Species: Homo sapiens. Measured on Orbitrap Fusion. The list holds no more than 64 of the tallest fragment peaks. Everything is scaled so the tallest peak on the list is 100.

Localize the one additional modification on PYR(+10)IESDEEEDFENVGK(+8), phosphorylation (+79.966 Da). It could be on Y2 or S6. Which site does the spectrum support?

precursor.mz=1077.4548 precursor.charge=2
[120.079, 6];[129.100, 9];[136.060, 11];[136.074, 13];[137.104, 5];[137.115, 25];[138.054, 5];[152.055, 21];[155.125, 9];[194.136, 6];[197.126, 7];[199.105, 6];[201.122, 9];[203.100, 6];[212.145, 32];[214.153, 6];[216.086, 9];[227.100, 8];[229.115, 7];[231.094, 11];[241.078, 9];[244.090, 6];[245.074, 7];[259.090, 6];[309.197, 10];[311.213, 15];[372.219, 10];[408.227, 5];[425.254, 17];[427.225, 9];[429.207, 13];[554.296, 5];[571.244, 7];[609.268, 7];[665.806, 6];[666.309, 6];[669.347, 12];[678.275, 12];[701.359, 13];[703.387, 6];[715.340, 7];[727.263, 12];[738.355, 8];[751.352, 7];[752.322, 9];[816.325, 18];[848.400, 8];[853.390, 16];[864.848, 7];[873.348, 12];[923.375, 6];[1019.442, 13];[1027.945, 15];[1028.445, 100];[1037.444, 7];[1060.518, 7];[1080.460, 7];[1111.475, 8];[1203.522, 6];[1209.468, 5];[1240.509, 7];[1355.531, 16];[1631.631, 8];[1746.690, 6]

PYR(+10)IES(ph)DEEEDFENVGK(+8), with S6 as the site. The fragment evidence, b3+ at 427.225 and b5+ at 669.347, agrees with S6 but not with Y2.

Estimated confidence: 99%
Peaks accounted for: 1028.445 = p-H3PO4++, 212.145 = y2+, 137.115 = y1-H2O+, 816.325 = b13-H3PO4++, 425.254 = y4+, 853.390 = b7-H3PO4+, 1355.531 = b11-H3PO4+, 311.213 = y3+, 136.074 = imm(Y), 701.359 = y6+, 678.275 = b11-H3PO4++, 727.263 = b11++, 873.348 = b14-H3PO4++, 669.347 = b5+, 231.094 = int. EE-CO, 427.225 = b3+, 241.078 = int. EE-H2O, 155.125 = y1+, 1631.631 = b13-H3PO4+, 1111.475 = b9-H3PO4+, 245.074 = int. DE, 1240.509 = b10-H3PO4+, 1203.522 = y10+, 120.079 = imm(F), 194.136 = y2-H2O+, 244.090 = int. EN, 259.090 = int. EE, 408.227 = y4-NH3+, 554.296 = y5+, 1209.468 = b9+